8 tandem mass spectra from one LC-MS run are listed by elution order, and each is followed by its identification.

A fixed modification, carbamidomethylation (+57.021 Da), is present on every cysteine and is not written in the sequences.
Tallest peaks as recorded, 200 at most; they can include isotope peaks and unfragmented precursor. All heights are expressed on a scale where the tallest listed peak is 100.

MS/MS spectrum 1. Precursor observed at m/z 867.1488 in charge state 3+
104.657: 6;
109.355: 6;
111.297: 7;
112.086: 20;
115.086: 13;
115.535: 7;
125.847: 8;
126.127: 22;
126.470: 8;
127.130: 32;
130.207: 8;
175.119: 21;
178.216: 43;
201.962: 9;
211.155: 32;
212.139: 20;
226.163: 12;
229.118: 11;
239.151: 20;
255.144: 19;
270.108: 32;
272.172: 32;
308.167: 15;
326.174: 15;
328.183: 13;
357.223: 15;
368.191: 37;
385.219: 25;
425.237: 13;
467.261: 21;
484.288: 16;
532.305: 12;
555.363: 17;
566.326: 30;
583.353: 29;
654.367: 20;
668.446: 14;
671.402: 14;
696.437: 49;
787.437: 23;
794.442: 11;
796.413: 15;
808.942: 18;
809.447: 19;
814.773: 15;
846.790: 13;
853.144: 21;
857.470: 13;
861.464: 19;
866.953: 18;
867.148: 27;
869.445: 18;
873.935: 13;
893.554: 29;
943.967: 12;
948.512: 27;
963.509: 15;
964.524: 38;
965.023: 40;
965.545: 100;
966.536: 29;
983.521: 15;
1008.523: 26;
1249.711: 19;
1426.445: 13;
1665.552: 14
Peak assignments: 175.12 = y1 +R | 272.17 = y2 +P | 671.40 = y6 | 857.47 = y8 +AD | 1008.52 = y21^2 | 385.22 = b3 +RVE | 484.29 = b4 +V | 583.35 = b5 +V | 696.44 = b6 +L | 965.55 = b9 +PGD | 1249.71 = b13 | 787.44 = b16^2 +PAR | 964.52 = b20^2 | 255.14 = y2-NH3 | 654.37 = y6-NH3 | 808.94 = y17-NH3^2 | 239.15 = b2-NH3 | 368.19 = b3-NH3 | 467.26 = b4-NH3 | 566.33 = b5-NH3 | 948.51 = b9-NH3 | 357.22 = a3 | 555.36 = a5 | 668.45 = a6 | 229.12 = internal VE | 270.11 = internal PGD | 112.09 = immonium R-NH3 | 809.45 = y17-NH3^2 isotope | 965.02 = b20^2 isotope
Peptide call: RVEVVLPGDLGGGPARPAADATARPR selected as M+1 - 0.90

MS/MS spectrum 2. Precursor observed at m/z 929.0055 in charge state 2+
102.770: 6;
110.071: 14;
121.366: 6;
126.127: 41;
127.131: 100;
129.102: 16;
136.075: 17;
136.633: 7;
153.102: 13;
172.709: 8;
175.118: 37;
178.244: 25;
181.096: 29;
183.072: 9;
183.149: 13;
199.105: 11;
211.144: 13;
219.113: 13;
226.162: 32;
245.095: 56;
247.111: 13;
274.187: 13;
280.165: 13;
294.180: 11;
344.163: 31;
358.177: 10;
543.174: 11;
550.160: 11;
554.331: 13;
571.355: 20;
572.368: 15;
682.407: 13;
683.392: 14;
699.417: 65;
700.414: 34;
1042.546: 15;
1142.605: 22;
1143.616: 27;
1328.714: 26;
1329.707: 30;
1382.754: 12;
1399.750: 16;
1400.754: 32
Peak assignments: 175.12 = y1 +R | 274.19 = y2 +V | 571.36 = y5 +PSL | 699.42 = y6 +Q | 1142.61 = y10 | 1328.71 = y12 +SV | 1399.75 = y13 +A | 211.14 = b2 +LP | 358.18 = b3 +M[Oxidation] | 1042.55 = b10 | 554.33 = y5-NH3 | 294.18 = b3-CH4SO | 183.15 = a2 | 344.16 = internal PM[Oxidation]V | 700.41 = y6 isotope | 1143.62 = y10 isotope | 1329.71 = y12 isotope | 1400.75 = y13 isotope
Peptide call: LPM[Oxidation]VASVTNLDQPSLVR selected as M+1 - 0.99

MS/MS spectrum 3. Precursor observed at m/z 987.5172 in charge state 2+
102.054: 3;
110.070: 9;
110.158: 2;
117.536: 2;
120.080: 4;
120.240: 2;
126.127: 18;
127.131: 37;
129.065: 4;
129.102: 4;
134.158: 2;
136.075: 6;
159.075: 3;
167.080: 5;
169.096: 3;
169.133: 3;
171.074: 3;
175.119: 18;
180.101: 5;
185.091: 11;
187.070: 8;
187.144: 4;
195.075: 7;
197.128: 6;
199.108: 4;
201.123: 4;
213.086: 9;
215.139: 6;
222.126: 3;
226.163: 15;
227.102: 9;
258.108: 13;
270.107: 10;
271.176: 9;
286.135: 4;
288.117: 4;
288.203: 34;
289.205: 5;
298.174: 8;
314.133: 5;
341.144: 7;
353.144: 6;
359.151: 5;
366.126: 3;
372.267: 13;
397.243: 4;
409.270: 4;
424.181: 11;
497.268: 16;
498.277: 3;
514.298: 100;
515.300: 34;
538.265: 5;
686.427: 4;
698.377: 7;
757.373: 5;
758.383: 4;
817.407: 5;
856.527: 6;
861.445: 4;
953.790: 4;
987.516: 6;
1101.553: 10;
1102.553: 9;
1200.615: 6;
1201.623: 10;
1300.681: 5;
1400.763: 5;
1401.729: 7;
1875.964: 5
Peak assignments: 175.12 = y1 +R | 288.20 = y2 +L | 514.30 = y4 +PE | 817.41 = y7 +TSD | 1101.55 = y10 +GNL | 1200.62 = y11 +V | 129.07 = b2 +AG | 258.11 = b3 +E | 359.15 = b4 +T | 271.18 = y2-NH3 | 497.27 = y4-NH3 | 341.14 = b4-H2O | 159.08 = internal GE-CO | 185.09 = internal DP-CO | 187.07 = internal GE | 187.14 = internal TI-CO | 197.13 = internal TI-H2O | 199.11 = internal PE-CO | 201.12 = internal TV | 213.09 = internal DP | 215.14 = internal TI | 227.10 = internal PE | 270.11 = internal GET-H2O | 288.12 = internal GET | 102.05 = immonium E | 289.21 = y2 isotope | 515.30 = y4 isotope | 1102.55 = y10 isotope | 1201.62 = y11 isotope
Peptide call: AGETTITVVGNLTSDPELR selected as M+1 - 0.98

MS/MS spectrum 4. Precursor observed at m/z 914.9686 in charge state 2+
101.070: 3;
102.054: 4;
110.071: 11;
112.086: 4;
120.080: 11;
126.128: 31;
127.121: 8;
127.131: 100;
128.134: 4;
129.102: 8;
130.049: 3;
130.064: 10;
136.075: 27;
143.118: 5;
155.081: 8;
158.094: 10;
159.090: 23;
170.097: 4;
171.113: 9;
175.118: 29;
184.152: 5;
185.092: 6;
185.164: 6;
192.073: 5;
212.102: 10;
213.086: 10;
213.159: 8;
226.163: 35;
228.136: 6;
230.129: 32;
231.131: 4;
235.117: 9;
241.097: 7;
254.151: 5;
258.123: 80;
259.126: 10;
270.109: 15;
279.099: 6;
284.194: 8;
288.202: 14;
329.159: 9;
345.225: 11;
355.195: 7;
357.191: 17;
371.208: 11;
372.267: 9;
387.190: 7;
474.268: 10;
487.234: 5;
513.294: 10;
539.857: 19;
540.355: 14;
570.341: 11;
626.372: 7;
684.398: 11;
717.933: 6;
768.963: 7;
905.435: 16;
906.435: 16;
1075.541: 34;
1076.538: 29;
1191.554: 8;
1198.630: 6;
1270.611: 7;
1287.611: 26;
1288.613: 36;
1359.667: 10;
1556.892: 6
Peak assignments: 175.12 = y1 +R | 345.23 = y3 +AV | 474.27 = y4 +E | 905.44 = y9 | 1075.54 = y11 +GL | 1287.61 = y13 +PD | 258.12 = b2 +WA | 357.19 = b3 +V | 158.09 = y1-NH3 | 230.13 = a2 | 228.14 = internal GLG | 270.11 = internal PDG | 102.05 = immonium E | 112.09 = immonium R-NH3 | 159.09 = immonium W | 231.13 = a2 isotope | 259.13 = b2 isotope | 906.44 = y9 isotope | 1076.54 = y11 isotope | 1288.61 = y13 isotope
Peptide call: WAVLAPDGLGGSTEEAVR selected as M+1 - 0.90

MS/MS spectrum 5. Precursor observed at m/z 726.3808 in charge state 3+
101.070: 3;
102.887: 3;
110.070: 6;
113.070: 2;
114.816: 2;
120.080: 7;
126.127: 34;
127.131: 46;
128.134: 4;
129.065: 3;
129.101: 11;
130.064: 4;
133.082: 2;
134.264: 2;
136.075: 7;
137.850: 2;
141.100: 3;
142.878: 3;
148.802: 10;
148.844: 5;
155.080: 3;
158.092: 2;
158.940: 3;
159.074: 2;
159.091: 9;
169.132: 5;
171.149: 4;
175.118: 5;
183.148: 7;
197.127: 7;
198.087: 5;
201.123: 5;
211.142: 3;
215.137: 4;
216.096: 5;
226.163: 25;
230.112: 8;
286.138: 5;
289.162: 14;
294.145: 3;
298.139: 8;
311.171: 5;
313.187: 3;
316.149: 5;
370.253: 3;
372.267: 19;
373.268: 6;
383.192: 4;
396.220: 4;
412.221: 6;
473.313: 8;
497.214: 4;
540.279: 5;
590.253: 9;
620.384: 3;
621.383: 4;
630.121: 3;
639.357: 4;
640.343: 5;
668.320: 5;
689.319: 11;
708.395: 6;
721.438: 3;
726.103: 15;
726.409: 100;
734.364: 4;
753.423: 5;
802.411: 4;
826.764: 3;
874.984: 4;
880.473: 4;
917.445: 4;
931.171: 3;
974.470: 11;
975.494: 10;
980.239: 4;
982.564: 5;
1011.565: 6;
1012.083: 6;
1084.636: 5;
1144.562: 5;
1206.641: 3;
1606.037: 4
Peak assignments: 175.12 = y1 +R | 289.16 = y2 +N | 590.25 = y5 +ADD | 689.32 = y6 +V | 802.41 = y7 +I | 917.45 = y8 +D | 974.47 = y9 +G | 1144.56 = y11 +GL | 313.19 = b3 +VVN | 708.40 = b7 | 158.09 = y1-NH3 | 171.15 = a2 | 101.07 = immonium Q
Peptide call: VVNPLGQPIDGLGDIVADDNR - 0.99

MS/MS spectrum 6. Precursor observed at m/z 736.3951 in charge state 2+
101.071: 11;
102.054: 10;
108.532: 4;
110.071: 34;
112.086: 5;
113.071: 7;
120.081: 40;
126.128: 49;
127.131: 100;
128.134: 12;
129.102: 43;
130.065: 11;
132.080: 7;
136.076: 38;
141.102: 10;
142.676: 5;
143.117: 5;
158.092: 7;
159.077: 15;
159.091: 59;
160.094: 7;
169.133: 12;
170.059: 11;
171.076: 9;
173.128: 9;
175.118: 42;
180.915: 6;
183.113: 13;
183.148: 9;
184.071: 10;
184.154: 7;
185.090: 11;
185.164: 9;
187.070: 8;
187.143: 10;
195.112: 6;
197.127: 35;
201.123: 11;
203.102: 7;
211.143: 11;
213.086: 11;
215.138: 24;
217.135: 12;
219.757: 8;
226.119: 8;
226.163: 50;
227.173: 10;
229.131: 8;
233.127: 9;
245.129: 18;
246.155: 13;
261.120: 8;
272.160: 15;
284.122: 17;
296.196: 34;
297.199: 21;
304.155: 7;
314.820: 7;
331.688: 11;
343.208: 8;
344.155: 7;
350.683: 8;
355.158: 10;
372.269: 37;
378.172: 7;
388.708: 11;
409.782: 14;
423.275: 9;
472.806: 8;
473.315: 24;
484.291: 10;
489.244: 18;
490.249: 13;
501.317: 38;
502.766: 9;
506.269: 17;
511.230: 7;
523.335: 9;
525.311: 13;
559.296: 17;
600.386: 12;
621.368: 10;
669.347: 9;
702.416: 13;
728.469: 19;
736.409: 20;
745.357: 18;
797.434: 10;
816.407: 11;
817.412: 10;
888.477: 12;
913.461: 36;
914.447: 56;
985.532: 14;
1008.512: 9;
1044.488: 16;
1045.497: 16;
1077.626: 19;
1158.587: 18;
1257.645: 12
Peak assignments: 175.12 = y1 +R | 246.16 = y2 +A | 506.27 = y4 +PY | 669.35 = y5 +Y | 816.41 = y6 +F | 913.46 = y7 +P | 1044.49 = y8 +M | 215.14 = b2 +IT | 158.09 = y1-NH3 | 229.13 = y2-NH3 | 489.24 = y4-NH3 | 197.13 = b2-H2O | 296.20 = b3-H2O | 187.14 = a2 | 112.09 = immonium R-NH3 | 120.08 = immonium F | 136.08 = immonium Y | 817.41 = y6 isotope | 1045.50 = y8 isotope
Peptide call: ITVIMPFYPYAR selected as M+1 - 0.99

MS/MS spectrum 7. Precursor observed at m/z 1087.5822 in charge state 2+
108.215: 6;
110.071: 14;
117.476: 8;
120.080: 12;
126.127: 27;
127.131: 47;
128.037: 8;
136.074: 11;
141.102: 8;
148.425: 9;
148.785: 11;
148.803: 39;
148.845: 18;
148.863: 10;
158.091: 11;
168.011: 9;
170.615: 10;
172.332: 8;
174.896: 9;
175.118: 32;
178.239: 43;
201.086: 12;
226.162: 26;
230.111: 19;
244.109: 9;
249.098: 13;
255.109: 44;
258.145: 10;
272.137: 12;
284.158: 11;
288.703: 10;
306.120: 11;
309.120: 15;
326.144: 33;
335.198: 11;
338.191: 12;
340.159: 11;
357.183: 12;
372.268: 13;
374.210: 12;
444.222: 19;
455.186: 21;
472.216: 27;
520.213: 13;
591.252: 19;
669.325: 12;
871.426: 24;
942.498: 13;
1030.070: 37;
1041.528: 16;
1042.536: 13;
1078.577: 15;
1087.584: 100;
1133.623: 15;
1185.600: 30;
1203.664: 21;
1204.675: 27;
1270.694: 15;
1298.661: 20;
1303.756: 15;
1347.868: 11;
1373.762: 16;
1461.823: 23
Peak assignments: 175.12 = y1 +R | 374.21 = y4 +GAA | 1203.66 = y13 | 1373.76 = y15 +AV | 272.14 = b2 +DR | 472.22 = b4 +AE | 871.43 = b8 | 1041.53 = b10 +VA | 1185.60 = b12 +SG | 1298.66 = b13 +L | 158.09 = y1-NH3 | 357.18 = y4-NH3 | 942.50 = y20-H2O^2 | 255.11 = b2-NH3 | 326.14 = b3-NH3 | 455.19 = b4-NH3 | 444.22 = a4 | 1078.58 = p-NH3^2 | 230.11 = internal TGA | 258.15 = internal SAV | 1042.54 = b10 isotope | 1204.68 = y13 isotope
Peptide call: DRAEQLSAVASGLVSLTTGAAR selected as M+1 - 0.90

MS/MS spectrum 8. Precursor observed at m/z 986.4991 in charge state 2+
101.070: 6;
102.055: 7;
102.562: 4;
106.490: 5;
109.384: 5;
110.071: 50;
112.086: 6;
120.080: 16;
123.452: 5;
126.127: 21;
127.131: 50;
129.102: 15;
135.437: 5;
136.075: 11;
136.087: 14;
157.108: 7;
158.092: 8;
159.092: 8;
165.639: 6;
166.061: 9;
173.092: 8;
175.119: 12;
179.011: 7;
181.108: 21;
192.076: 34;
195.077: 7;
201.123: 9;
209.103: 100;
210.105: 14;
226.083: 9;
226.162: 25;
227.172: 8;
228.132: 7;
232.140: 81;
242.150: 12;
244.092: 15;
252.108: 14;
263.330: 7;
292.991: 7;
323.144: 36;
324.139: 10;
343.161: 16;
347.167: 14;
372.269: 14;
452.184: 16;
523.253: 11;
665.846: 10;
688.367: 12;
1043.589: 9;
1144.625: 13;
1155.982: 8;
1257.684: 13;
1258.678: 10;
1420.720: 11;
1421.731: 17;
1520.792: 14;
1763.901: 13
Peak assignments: 175.12 = y1 +R | 232.14 = y2 +G | 347.17 = y3 +D | 688.37 = y6 +VLE | 1043.59 = y9 +LLQ[Deamidated] | 1144.63 = y10 +T | 1421.73 = y12 +YN | 1520.79 = y13 +V | 1763.90 = y15 +NE | 209.10 = b2 +AH | 323.14 = b3 +N | 452.18 = b4 +E | 157.11 = y1-H2O | 158.09 = y1-NH3 | 181.11 = a2 | 226.08 = internal NE-H2O | 244.09 = internal NE | 252.11 = internal HN | 343.16 = internal NEV | 102.06 = immonium E | 110.07 = immonium H | 112.09 = immonium R-NH3 | 136.08 = immonium Y | 210.11 = b2 isotope
Peptide call: AHNEVYNTLLQ[Deamidated]VLEDGR - 0.85

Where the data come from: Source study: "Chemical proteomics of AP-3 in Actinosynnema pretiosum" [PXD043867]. Organism(s): Actinosynnema pretiosum. The study asks which proteins of the ansamitocin P-3 (AP-3) producer Actinosynnema pretiosum bind its own product. Cell lysates were photo-crosslinked with an AP-3-derived diazirine-alkyne probe (QG-YNE) or a control probe lacking AP-3 (dead-YNE), enriched on streptavidin, and compared by TMT 2-plex in three assays with different UV exposure times. Experimental condition: strain: ATCC 31280; material: mycelium cell lysate; genotype: wild type; extract: photoaffinity probe pull-down, streptavidin enrichment; tmt mix: dead-YNE control probe (126) and QG-YNE AP-3 probe (127). The peptides come from proteins digested with trypsin. MS instrument: Orbitrap Fusion Lumos | fragmentation: HCD.